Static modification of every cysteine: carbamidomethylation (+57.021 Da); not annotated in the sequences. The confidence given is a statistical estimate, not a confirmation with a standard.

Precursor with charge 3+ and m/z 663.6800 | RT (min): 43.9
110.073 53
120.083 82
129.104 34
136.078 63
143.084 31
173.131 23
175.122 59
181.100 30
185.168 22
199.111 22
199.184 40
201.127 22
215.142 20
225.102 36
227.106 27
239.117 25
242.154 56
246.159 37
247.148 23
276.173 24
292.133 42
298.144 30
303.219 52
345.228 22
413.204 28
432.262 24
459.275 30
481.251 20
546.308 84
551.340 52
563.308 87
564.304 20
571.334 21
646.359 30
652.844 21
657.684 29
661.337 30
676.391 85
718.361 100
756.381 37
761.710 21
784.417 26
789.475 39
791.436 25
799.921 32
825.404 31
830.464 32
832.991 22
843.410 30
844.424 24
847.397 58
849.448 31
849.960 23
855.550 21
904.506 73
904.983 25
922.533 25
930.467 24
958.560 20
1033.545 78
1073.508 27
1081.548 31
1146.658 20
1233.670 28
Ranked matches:
  HTLEFQSLEDLIMEKR | 0.99
Modifications: none
Elemental formula: C87H141N23O28S
Monoisotopic mass: 1988.0037 Da
Precursor mass error: +7.3 ppm
Matched intensity: 37%
Backbone bonds with an ion: 12 of 15
Measured neutral mass: 1988.018 Da
Residues the ladder does not order: H1-T2, L3-E4, F5-Q6
Fragment ions:
110.073  imm. H
120.083  imm. F
175.122  y1
239.117  b2
303.219  y2
413.204  b7-H2O^2
432.262  y3
481.251  b4
563.308  y4
657.684  precursor-H2O^3
676.391  y5
756.381  b6
789.475  y6
825.404  b7-H2O
843.410  b7
904.506  y7
1033.545  y8
1233.670  y10

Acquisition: This sample is of Homo sapiens origin. Fragmentation mode: HCD.